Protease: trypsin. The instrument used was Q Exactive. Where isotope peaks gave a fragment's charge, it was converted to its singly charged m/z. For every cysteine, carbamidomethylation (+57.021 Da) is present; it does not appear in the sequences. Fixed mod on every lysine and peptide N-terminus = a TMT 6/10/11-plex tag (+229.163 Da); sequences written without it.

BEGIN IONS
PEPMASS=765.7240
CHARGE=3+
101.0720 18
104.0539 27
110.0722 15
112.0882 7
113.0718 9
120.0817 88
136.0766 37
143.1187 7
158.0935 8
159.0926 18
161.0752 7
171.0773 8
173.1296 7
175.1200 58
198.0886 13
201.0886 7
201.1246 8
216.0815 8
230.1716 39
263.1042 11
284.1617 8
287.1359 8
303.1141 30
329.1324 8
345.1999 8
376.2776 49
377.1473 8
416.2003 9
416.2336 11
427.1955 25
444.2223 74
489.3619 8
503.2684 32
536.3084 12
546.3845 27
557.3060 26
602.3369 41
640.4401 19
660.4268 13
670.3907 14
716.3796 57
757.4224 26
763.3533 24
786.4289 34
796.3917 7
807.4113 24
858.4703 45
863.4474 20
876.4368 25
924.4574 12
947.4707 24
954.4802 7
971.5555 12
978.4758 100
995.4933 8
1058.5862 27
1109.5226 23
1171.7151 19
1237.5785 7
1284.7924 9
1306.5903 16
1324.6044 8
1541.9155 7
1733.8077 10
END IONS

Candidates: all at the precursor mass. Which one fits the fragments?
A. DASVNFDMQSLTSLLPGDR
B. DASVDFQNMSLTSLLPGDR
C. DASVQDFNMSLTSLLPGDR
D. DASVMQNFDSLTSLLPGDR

The answer is A. Matched b and y ions by option: 18 for A, 15 for B, 14 for C and 14 for D.

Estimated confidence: 0.99
Explained peaks:
y1 175.1200
y4 444.2223
y5 557.3060
y6 670.3907
y7 757.4224
y8 858.4703
y9 971.5555
y10 1058.5862
b1 345.1999
b2 416.2336
b3 503.2684
b4 602.3369
b5 716.3796
b6 863.4474
b7 978.4758
b8 1109.5226
b9 1237.5785
b10 1324.6044
y1-NH3 158.0935
y4-NH3 427.1955
b10-H2O 1306.5903
int SL-CO 173.1296
int SL 201.1246
int FD 263.1042
int NFD 377.1473
imm(Q) 101.0720
imm(M) 104.0539
imm(R-NH3) 112.0882
imm(F) 120.0817
cleaved tag 230.1716